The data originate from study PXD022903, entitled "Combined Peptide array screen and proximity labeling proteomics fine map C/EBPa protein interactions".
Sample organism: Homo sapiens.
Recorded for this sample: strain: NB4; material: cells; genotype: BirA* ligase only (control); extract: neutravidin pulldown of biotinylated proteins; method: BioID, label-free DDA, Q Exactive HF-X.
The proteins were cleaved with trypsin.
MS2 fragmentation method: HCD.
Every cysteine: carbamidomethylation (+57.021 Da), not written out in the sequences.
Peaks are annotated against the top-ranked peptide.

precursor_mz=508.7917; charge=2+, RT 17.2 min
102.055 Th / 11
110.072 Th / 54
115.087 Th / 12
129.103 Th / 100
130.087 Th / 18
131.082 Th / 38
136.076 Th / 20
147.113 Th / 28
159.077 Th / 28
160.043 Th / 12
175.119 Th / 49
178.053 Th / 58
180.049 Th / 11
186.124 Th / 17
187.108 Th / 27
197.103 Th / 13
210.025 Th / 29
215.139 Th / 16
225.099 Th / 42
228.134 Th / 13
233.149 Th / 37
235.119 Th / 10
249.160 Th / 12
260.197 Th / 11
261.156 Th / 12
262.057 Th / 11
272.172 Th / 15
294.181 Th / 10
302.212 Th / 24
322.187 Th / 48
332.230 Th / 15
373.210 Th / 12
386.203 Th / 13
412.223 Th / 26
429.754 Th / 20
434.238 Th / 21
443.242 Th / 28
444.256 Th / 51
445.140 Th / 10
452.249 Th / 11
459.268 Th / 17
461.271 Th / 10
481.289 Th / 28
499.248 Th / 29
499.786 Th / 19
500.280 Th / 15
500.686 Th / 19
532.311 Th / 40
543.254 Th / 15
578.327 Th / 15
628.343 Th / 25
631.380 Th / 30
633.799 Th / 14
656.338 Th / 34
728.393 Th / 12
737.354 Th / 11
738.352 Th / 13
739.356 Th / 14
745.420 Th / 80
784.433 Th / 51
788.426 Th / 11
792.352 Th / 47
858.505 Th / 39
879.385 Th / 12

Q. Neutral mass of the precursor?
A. The m/z less the proton mass (1.00728), all multiplied by 2, is 1015.569 Da.

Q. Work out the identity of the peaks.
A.
* 102.06 = Imm-E
* 129.10 = y1-H2O
* 130.09 = y1-NH3
* 131.08 = a2
* 147.11 = y1
* 159.08 = b2
* 332.23 = y3
* 373.21 = y7++
* 386.20 = b4
* 429.75 = y8++
* 461.27 = y4
* 499.79 = p-H2O++
* 500.28 = p-NH3++
* 532.31 = y5
* 631.38 = y6
* 728.39 = y7-NH3
* 745.42 = y7
* 858.51 = y8

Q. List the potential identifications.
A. SAINVAEGKK, almost certain

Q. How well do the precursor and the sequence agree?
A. Against the calculated m/z of 508.7904, the error is +2.6 ppm.